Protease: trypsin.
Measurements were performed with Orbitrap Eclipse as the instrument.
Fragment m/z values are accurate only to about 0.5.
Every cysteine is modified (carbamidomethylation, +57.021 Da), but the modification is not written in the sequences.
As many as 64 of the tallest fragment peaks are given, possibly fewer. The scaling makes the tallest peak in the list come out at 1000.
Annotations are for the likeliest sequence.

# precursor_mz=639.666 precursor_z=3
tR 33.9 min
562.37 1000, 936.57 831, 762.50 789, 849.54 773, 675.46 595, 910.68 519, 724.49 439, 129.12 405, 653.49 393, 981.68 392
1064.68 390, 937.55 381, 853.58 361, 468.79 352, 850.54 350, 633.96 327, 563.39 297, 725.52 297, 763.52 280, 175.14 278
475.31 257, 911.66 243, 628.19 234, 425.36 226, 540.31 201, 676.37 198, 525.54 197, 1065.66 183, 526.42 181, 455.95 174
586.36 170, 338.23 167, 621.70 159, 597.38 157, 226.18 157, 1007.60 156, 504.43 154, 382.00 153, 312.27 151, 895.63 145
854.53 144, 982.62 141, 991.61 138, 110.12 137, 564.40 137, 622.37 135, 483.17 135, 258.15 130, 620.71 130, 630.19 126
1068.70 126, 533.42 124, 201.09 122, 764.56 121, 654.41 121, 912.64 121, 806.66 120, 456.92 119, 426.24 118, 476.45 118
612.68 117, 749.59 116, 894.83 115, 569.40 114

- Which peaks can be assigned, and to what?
  y1 +R = 175.14, y2 +H = 312.27, y3 +Y = 475.31, y4 +S = 562.37, y5 +L = 675.46, y5++ = 338.23, y6 +S = 762.50, y6++ = 382.00, y7 +S = 849.54, y7++ = 425.36, y8 +S = 936.57, y8++ = 468.79, y9 +A = 1007.60, y9++ = 504.43, y10 +G = 1064.68, b2 +KP = 226.18, b7 = 653.49, b8 +A = 724.49, b9 +E = 853.58, b10 +G = 910.68, b10++ = 455.95, b11 +A = 981.68, b12 +S = 1068.70, b13-H2O++ = 569.40, y11++ or y18+++ = 597.38, prec-H2O+++ = 633.96, imm. H = 110.12, y4 isotope = 563.39, b7 isotope = 654.41, y5 isotope = 676.37, y6 isotope = 763.52, y7 isotope = 850.54, b9 isotope = 854.53, b10 isotope = 911.66, y8 isotope = 937.55, b11 isotope = 982.62, y10 isotope = 1065.66

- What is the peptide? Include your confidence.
    KPGTVGLAEGASSSLSYHR (99%)

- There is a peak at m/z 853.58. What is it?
  The peak at m/z 853.58 is the ion b9, which here means the first 9 residues (KPGTVGLAE), charge 1+.

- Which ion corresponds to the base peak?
  Ion: y4. m/z: 562.37. Corresponds to the last 4 residues (SYHR), charge 1+.